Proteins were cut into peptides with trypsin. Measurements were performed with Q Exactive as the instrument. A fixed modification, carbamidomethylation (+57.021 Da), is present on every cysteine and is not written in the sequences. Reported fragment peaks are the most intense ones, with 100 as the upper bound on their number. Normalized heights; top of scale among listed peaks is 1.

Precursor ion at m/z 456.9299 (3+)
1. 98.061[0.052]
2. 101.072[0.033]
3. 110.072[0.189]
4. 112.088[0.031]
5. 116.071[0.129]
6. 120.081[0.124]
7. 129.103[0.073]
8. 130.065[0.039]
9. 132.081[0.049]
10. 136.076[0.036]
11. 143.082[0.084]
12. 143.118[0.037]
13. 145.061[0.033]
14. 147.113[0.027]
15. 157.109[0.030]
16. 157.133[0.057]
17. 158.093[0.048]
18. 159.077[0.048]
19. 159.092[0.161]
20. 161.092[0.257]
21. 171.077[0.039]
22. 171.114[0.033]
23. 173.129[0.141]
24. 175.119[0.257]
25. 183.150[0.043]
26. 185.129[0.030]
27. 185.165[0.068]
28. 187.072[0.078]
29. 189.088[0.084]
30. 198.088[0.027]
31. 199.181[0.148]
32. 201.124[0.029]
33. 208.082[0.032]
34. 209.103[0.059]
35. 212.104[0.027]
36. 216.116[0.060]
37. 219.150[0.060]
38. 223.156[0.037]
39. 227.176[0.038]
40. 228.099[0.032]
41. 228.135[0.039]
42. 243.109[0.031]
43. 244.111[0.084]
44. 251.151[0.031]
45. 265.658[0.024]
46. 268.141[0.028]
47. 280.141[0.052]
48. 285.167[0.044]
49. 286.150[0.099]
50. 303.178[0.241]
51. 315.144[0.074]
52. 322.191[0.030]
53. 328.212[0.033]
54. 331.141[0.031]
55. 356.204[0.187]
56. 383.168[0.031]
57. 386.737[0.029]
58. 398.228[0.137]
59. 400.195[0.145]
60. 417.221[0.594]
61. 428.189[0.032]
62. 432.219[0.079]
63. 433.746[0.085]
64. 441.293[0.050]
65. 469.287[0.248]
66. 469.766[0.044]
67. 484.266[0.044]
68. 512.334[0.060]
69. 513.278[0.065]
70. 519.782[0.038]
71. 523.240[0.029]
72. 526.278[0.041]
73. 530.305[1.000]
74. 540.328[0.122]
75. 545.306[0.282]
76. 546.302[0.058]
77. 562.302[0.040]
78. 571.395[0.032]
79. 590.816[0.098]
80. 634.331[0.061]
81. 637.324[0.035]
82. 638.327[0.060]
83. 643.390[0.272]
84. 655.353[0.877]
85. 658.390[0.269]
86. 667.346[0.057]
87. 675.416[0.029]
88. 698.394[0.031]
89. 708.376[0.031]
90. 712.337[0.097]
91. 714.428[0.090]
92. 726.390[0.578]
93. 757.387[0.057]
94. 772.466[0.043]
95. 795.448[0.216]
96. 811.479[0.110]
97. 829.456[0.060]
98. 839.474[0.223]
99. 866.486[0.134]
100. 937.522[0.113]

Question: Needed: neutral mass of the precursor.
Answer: The value is 1367.768 Da, the product of (m/z − 1.00728) and 3.

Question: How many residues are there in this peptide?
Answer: The peptide is 12 residues long.

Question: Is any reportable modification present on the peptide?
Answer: Nope.

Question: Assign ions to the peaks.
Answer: y1 at 175.119 | y2 at 303.178 | y3 at 417.221 | y4 at 530.305 | y4²⁺ at 265.658 | y5 at 643.390 | y6 at 714.428 | y7 at 829.456 | b2 at 285.167 | b3 at 356.204 | b4 at 469.287 | b5 at 540.328 | b6 at 655.353 | b7 at 726.390 | b8 at 839.474 | y1-H2O at 157.109 | y1-NH3 at 158.093 | y2-NH3 at 286.150 | y3-NH3 at 400.195 | y4-NH3 at 513.278 | b2-NH3 at 268.141 | b6-NH3 at 638.327 | b7-H2O at 708.376 | a3 at 328.212 | a4 at 441.293 | a5 at 512.334 | a7 at 698.394 | a8 at 811.479 | internal AL-CO at 157.133 | internal AD-CO at 159.077 | internal AL at 185.129 | internal AD at 187.072 | internal LL-CO at 199.181 | internal LL at 227.176 | internal LN at 228.135 | internal NQ at 243.109 | immonium Q at 101.072 | immonium R-NH3 at 112.088

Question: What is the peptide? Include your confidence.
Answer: RQALADALLNQR
Estimated probability: 99%